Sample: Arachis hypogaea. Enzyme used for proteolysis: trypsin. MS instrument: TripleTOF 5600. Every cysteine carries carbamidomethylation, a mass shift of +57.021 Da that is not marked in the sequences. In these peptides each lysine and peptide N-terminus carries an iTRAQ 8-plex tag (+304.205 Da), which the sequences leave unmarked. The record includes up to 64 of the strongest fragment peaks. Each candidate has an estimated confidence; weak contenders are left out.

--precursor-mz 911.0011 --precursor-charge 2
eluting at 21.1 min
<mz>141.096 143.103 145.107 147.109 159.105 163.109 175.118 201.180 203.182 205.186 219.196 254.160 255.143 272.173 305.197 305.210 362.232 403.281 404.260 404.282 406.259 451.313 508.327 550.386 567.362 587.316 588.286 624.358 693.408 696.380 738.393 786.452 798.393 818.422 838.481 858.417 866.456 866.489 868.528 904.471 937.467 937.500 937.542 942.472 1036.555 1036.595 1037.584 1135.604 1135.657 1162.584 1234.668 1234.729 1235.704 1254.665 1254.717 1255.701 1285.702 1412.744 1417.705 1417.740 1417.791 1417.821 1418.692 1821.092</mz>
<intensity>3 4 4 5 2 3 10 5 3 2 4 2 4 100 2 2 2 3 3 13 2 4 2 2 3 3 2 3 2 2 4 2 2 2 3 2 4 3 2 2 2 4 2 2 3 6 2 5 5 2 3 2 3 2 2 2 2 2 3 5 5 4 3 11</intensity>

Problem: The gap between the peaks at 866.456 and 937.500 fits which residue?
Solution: The separation is 71.044, consistent with alanine (A) at residue mass 71.037.

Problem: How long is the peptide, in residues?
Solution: It has 14 residues.

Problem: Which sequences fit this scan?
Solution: VYGNQAVVVSIDPR
Posterior probability: 99%

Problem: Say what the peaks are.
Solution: 175.118 = y1 +R, 272.173 = y2 +P, 587.316 = y5 +SID, 1254.665 = y12, 1417.740 = y13 +Y, 404.282 = b1 +V, 624.358 = b3 +YG, 866.456 = b5 +NQ, 937.500 = b6 +A, 1036.555 = b7 +V, 1135.657 = b8 +V, 1234.729 = b9 +V, 254.160 = y2-H2O, 255.143 = y2-NH3, 937.542 = y9-H2O, 1417.791 = b11-NH3, 305.210 = cleaved tag